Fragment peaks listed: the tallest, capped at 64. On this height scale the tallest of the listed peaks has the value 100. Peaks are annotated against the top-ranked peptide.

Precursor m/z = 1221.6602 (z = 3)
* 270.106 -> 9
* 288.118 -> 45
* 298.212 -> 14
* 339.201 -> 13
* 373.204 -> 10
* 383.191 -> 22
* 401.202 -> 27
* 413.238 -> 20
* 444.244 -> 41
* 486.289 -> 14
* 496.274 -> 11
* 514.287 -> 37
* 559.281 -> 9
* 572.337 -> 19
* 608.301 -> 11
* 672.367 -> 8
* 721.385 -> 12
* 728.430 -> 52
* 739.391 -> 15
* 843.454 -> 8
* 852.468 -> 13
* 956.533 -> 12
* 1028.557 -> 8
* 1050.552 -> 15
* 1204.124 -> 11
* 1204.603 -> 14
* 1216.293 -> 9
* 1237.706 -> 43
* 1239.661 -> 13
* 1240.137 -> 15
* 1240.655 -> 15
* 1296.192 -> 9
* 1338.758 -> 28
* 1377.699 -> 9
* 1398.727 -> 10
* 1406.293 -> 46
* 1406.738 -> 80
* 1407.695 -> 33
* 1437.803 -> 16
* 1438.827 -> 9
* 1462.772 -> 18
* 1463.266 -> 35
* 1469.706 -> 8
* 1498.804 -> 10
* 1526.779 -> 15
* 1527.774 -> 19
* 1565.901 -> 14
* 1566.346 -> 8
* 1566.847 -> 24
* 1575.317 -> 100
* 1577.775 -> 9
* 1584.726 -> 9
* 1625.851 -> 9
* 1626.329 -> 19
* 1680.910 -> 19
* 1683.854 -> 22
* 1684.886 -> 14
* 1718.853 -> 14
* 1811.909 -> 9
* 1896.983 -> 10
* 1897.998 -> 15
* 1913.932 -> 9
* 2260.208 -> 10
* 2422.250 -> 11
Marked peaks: int. ADT-18 270.106, int. ADT 288.118, b3 298.212, int. PGAI 339.201, int. IADT 401.202, b4 413.238, y4 444.244, a5 486.289, b5-18 496.274, b5 514.287, int. PGAIGY 559.281, y5 572.337, b8-18 721.385, y7 728.430, b8 739.391, y8 843.454, b9 852.468, y9 956.533, y22^2 1204.124, b23-18^2 1204.603, y12 1237.706, y23^2 1239.661, y24^2 1296.192, y13 1338.758, y25^2 1377.699, y14 1437.803, y27^2 1462.772, y27^2+i 1463.266, y29^2 1526.779, y15 1565.901, y30-18^2 1566.346, y30-17^2 1566.847, y30^2 1575.317, y31^2 1625.851, y16 1680.910, y33^2 1718.853, y18 1896.983, y18+i 1897.998, y21 2260.208
Top candidate: IIADTPGAIGYLAFSYLTDDKVTPLAIDGVKPEAK (high, 99%)
PTMs: none | Elemental formula: C169H268N38O52 | Precursor error: +2.5 ppm | Explained intensity: 65% | Source protein: Phosphate-binding protein (BATR1942_10810, A0ABM5LZ73) | Residues: 202-236 | Taxon: Bacillus atrophaeus | Observed mass: 3661.959 Da | Order not fixed by the main ion series: G7-A8, S15-L17, T18-D19, P24-A26, G29-V30, P32-K35

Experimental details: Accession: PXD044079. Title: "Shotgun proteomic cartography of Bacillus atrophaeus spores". Sample from Bacillus atrophaeus ATCC 9372. Protein cleavage by trypsin. For these measurements the instrument was Q Exactive HF.